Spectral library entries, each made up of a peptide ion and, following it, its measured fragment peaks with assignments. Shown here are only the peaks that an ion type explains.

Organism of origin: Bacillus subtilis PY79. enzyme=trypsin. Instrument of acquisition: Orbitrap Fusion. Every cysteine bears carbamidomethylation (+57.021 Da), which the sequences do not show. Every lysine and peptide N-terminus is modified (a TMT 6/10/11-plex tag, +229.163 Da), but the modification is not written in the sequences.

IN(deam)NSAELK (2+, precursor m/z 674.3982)
230.171 100 intact tag
315.260 16 a1
343.256 11 b1
376.277 36 y1
458.283 26 b2
489.362 10 y2
572.326 13 b3
776.474 10 y5
859.439 5 b6
890.517 7 y6
1005.546 4 y7
Est. probability: 99%